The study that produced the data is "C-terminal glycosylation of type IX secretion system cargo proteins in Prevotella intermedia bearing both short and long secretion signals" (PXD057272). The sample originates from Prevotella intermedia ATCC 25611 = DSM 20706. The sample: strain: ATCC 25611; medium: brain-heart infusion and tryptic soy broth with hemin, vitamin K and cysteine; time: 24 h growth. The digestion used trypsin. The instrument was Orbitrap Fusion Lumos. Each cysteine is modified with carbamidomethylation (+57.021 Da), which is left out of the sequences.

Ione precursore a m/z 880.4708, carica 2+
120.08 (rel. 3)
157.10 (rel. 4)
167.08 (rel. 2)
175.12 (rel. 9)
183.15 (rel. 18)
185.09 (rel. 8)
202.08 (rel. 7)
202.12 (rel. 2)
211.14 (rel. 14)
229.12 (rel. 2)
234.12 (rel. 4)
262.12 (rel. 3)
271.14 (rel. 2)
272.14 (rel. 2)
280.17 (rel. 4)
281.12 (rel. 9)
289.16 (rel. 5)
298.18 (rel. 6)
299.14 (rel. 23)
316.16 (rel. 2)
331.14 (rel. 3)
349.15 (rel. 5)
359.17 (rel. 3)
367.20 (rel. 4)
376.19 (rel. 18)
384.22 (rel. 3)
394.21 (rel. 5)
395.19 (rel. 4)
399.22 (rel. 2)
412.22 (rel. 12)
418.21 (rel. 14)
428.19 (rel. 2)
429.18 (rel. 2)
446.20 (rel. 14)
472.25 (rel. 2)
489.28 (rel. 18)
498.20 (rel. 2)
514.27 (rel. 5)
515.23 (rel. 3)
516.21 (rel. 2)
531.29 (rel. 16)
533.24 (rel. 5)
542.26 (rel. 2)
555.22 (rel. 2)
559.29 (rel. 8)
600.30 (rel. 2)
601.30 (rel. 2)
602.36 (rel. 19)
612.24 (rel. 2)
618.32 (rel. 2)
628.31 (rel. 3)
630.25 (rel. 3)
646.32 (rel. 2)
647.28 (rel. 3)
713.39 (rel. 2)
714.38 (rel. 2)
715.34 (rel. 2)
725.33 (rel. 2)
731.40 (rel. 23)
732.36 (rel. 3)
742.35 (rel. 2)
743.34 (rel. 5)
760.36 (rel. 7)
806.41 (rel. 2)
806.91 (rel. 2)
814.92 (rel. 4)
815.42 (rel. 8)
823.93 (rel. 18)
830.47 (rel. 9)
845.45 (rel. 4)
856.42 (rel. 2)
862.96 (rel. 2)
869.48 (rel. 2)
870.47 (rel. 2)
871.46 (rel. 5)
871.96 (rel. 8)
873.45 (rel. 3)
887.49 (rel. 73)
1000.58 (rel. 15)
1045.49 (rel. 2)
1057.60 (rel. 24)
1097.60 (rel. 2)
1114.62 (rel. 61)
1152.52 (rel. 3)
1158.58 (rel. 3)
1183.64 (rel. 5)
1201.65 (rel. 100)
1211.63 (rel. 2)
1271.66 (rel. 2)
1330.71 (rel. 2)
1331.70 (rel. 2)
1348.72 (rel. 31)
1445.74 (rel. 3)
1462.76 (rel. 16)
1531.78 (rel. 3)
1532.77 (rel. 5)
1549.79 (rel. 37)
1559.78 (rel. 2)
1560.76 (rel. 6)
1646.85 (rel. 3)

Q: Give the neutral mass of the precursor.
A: 1758.927 Da, i.e. (m/z − 1.00728) × 2.

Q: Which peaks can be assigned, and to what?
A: 120.08 is imm(F), 157.10 is int GV, 167.08 is int PS-H2O, 175.12 is y1, 183.15 is a2, 185.09 is int PS, 202.08 is int SN, 211.14 is b2, 229.12 is int VE, 234.12 is int NF-CO, 262.12 is int NF, 272.14 is y2-NH3, 280.17 is b3-H2O, 281.12 is int PSN-H2O, 289.16 is y2, 298.18 is b3, 299.14 is int PSN, 331.14 is int SNF-H2O, 349.15 is int SNF, 359.17 is y3-NH3, 376.19 is y3, 384.22 is a4, 394.21 is b4-H2O, 395.19 is b4-NH3, 399.22 is int IGVE, 412.22 is b4, 446.20 is int PSNF, 472.25 is y4-NH3, 489.28 is y4, 531.29 is a5, 533.24 is int PSNFS, 542.26 is b5-NH3, 559.29 is b5, 602.36 is y5, 618.32 is a6, 628.31 is b6-H2O, 646.32 is b6, 713.39 is y6-H2O, 714.38 is y6-NH3, 731.40 is y6, 732.36 is a8, 742.35 is b8-H2O, 743.34 is b8-NH3, 760.36 is b8, 814.92 is y16-H2O²⁺, 815.42 is y16-NH3²⁺, 823.93 is y16²⁺, 830.47 is y7, 845.45 is a9, 856.42 is b9-NH3, 869.48 is y8-H2O, 870.47 is y8-NH3, 871.46 is parent-H2O²⁺, 871.96 is parent-NH3²⁺, 873.45 is b9, 887.49 is y8, 1000.58 is y9, 1057.60 is y10, 1097.60 is y11-NH3, 1114.62 is y11, 1158.58 is b12, 1183.64 is y12-H2O, 1201.65 is y12, 1271.66 is b13, 1330.71 is y13-H2O, 1331.70 is y13-NH3, 1348.72 is y13, 1445.74 is y14-NH3, 1462.76 is y14, 1531.78 is y15-H2O, 1532.77 is y15-NH3, 1549.79 is y15, 1646.85 is y16

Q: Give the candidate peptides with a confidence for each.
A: LPSNFSGGIGVEILSNR
Confidence: confident, 99%
Lower-ranked matches: none

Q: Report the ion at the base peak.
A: You are looking at y12 at m/z 1201.65, which corresponds to the last 12 residues (SGGIGVEILSNR), charge 1+.

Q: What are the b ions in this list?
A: b2, b3, b4, b5, b6, b8, b9, b12 and b13.